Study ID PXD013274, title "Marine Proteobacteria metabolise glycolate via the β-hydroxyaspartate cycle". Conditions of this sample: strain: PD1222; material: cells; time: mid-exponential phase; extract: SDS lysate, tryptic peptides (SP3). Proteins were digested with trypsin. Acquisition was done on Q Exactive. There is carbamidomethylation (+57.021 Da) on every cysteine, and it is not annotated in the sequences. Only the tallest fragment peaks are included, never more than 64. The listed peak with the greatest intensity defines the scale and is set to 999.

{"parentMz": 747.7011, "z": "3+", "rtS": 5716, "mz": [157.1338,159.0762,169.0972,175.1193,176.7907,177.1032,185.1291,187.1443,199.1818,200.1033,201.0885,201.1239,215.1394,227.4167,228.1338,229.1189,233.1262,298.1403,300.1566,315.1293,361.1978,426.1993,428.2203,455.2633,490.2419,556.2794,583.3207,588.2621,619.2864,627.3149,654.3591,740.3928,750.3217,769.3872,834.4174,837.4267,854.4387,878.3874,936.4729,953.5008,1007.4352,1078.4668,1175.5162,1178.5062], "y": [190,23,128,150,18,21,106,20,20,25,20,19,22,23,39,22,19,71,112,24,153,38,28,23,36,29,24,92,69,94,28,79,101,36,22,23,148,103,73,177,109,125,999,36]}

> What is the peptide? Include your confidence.
ALDAGAQINVIPAEQMEEWR
Probability: 99%

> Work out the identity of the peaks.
[(175.1193, "y1"), (361.1978, "y2"), (490.2419, "y3"), (619.2864, "y4"), (750.3217, "y5"), (878.3874, "y6"), (1007.4352, "y7"), (1078.4668, "y8"), (1175.5162, "y9"), (588.2621, "y9²⁺"), (185.1291, "b2"), (300.1566, "b3"), (428.2203, "b5"), (627.3149, "b7"), (740.3928, "b8"), (854.4387, "b9"), (953.5008, "b10"), (936.4729, "b10-NH3"), (157.1338, "a2"), (169.0972, "int(PA)"), (200.1033, "int(AQ)"), (201.0885, "int(AE)"), (201.1239, "int(LD-CO)"), (228.1338, "int(IN)"), (229.1189, "int(LD)"), (298.1403, "int(PAE)"), (315.1293, "int(DAGA)"), (426.1993, "int(PAEQ)"), (455.2633, "int(QINV)")]

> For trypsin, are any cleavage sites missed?
None were missed.

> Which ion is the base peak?
Peak at m/z 1175.5162, assigned y9: the last 9 residues (PAEQMEEWR), charge 1+.